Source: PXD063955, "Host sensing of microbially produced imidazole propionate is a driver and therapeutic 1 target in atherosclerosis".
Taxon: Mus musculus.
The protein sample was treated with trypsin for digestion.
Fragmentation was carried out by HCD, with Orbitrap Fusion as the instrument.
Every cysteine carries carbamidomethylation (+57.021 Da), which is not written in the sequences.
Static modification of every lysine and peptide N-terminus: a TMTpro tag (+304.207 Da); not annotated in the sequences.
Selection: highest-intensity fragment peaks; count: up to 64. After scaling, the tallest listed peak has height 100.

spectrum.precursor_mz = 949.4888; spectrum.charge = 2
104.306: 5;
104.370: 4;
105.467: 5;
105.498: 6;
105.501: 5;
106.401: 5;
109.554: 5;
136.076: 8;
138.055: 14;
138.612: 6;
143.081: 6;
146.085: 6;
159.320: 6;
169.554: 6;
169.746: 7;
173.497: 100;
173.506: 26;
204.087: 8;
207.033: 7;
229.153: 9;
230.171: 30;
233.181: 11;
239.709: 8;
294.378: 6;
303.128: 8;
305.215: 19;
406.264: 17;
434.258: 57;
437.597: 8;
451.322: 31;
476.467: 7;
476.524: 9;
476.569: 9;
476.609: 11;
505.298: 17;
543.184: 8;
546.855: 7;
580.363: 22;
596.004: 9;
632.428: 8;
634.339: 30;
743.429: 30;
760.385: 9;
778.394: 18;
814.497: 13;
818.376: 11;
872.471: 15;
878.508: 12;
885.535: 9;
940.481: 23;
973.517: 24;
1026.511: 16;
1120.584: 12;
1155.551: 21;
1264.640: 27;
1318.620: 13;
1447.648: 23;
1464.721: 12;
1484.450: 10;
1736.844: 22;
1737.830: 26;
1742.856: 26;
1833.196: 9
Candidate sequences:
- EAEGSFTEYEK | 99%
Molecular formula: C72[13C]14H130N14[15N]4O29
Calculated monoisotopic mass: 1896.9602 Da
Backbone bonds with an ion: 9 of 10
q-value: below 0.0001
Order not shown by the fragments: G4-S5
Peak assignments: 451.322 [y1+]; 580.363 [y2+]; 743.429 [y3+]; 872.471 [y4+]; 973.517 [y5+]; 1120.584 [y6+]; 1264.640 [y8+]; 1464.721 [y10+]; 434.258 [b1+]; 505.298 [b2+]; 634.339 [b3+]; 778.394 [b5+]; 1026.511 [b7+]; 1155.551 [b8+]; 1318.620 [b9+]; 1447.648 [b10+]; 760.385 [b5-H2O+]; 406.264 [a1+]; 940.481 [p-H2O++]; 136.076 [imm. Y]; 305.215 [whole tag]